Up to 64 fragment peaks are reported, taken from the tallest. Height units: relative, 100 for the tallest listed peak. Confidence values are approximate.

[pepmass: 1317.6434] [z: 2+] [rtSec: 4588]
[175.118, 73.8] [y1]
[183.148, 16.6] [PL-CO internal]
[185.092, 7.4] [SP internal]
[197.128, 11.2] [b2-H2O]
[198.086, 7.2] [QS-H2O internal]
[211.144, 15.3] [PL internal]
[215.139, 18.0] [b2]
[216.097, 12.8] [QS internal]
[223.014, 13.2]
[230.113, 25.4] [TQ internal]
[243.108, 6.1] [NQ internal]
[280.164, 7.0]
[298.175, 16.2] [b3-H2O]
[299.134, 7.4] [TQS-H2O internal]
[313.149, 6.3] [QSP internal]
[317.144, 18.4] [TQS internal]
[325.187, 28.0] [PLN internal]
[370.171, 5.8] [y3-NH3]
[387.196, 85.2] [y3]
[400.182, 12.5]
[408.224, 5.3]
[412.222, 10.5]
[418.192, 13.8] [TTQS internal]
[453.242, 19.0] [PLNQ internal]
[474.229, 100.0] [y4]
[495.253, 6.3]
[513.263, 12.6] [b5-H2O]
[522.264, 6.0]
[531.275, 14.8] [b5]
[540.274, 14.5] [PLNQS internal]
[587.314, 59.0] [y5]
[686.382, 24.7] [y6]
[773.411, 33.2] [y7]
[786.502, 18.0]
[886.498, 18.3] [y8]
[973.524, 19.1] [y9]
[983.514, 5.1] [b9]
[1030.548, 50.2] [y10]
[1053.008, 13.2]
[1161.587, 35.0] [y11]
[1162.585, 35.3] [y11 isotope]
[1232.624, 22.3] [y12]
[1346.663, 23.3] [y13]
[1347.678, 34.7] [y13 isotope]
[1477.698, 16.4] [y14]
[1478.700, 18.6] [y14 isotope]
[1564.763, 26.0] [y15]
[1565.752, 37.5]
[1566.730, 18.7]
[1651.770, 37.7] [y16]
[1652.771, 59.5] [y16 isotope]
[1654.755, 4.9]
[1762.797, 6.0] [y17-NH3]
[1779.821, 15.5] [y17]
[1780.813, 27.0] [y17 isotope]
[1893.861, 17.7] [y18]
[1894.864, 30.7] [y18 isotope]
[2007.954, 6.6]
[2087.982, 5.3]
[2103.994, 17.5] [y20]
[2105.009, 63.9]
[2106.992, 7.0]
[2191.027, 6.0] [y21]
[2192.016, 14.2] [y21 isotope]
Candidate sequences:
1. ITTQSPLNQSSMNAMGSLSVLSPDR, confident
Matched intensity: 83%
Backbone bonds with an ion: 20 of 24
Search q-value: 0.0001

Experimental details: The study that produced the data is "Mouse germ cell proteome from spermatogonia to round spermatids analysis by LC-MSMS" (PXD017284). Sample: Mus musculus. Sample conditions: material: male germ cells; fraction: fraction 5. Digestion protease: trypsin. MS2 spectra: HCD, acquired on Q Exactive HF.